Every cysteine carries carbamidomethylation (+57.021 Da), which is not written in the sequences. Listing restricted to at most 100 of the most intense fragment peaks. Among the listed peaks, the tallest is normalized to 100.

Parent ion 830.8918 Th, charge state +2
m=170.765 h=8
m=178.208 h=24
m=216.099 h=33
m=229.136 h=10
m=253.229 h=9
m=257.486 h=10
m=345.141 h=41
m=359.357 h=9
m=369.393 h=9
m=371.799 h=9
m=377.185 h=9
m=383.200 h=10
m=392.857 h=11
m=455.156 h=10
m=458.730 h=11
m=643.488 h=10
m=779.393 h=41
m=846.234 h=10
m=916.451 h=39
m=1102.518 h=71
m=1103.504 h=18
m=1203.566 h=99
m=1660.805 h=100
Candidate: TNELTGEHSCIMLR (90%)
Mods: only the fixed ones; Bonds covered: 6 of 13; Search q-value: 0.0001; Species: Trichoplusia ni; Observed mass: 1659.769 Da
Annotated peaks: y10 = 1203.566; y9 = 1102.518; y6 = 779.393; b3 = 345.141; y7 = 916.451; b2 = 216.099; y7++ = 458.730

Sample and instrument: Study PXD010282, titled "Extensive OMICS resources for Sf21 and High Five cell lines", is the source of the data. Species listed for the study: Spodoptera frugiperda and Trichoplusia ni. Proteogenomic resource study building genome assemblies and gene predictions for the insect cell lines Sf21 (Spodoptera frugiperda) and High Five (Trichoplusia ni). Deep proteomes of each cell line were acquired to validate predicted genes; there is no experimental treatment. Conditions of this sample: strain: High Five; material: cells; extract: tryptic peptides, high pH reversed-phase prefractionated; method: MaxQuant Andromeda peak list, HCD FTMS. Proteins were digested with trypsin. Fragment peaks have been charge-reduced to 1+ wherever their charge could be determined.